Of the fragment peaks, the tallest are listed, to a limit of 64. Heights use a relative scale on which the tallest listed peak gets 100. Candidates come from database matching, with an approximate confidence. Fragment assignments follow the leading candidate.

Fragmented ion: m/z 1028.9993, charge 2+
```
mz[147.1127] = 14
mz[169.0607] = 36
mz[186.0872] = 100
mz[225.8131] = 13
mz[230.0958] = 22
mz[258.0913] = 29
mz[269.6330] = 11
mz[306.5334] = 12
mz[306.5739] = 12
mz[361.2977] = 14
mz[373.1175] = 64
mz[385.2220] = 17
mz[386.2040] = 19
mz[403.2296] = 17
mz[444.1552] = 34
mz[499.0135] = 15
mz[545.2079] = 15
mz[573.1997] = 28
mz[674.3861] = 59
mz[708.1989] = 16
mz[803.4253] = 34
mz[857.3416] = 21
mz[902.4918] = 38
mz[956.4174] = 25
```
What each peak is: 186.0872 b2 | 373.1175 internal PC(+57.02)D | 674.3861 y6 | 902.4918 y8 | 169.0607 b2-NH3 | 444.1552 internal PC(+57.02)DA | 803.4253 y7 | 258.0913 internal PC(+57.02) | 573.1997 internal PC(+57.02)DAE | 230.0958 internal PC(+57.02)-CO | 386.2040 y3-NH3 | 403.2296 y3 | 385.2220 y3-H2O | 147.1127 y1
Interpretation: GQIPC(+57.02)DAEGNLVEGTIQQK
Conf.: 90%
Monoisotopic mass: 2055.9895 Da | Error: -2.7 ppm | Share of listed intensity explained: 77% | Source protein: 2-iminobutanoate/2-iminopropanoate deaminase (MMYC01_202350, A0A175WEF5) | Position in protein: 41-59 | Taxon: Madurella mycetomatis | Termini: one end was not made by the enzyme

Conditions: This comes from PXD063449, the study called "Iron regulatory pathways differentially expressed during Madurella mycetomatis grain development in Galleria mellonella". The material is from Madurella mycetomatis. The peptides result from digestion with trypsin. The fragmentation method was HCD, and the measurements were made on Q Exactive.